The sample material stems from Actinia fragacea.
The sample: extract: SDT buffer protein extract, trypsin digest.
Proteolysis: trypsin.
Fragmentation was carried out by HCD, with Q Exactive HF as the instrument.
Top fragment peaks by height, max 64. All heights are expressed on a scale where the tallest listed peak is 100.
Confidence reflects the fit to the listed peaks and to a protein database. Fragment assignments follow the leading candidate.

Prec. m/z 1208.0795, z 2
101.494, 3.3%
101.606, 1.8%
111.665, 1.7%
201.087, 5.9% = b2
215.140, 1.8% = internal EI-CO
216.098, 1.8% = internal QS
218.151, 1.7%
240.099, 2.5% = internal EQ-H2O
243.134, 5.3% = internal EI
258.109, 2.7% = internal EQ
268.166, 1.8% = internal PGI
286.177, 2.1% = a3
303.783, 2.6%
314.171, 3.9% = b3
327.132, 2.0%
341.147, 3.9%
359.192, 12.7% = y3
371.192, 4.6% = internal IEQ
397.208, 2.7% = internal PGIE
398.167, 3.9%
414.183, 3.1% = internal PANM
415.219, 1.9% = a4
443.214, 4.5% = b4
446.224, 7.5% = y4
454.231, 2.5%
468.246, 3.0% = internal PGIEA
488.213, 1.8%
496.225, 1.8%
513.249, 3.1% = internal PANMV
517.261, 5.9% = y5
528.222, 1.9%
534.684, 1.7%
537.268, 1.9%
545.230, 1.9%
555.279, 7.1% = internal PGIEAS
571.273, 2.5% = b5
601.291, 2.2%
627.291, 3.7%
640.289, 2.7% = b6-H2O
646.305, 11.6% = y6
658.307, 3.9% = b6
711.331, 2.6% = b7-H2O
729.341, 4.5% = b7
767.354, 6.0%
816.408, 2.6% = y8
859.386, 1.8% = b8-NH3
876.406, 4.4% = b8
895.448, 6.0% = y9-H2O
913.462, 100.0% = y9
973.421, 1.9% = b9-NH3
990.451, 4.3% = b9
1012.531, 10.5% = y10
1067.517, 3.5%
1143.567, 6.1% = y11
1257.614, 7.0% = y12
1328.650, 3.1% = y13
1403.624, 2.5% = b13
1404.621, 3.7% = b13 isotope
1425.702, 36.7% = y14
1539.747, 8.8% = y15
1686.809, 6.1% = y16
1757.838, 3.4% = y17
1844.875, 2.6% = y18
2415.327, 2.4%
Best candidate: AEIEQSAFNPANMVPGIEASPDK
Chance of being right: 99%
Elemental formula: C104H163N27O37S | Error: +0.9 ppm | Intensity explained: 86% | Bond coverage: 18 of 22 | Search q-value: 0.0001 | Neutral mass: 2414.144 Da | Specificity: one end was not made by the enzyme | Residues the ladder does not order: A1-E2, G16-I17, P21-K23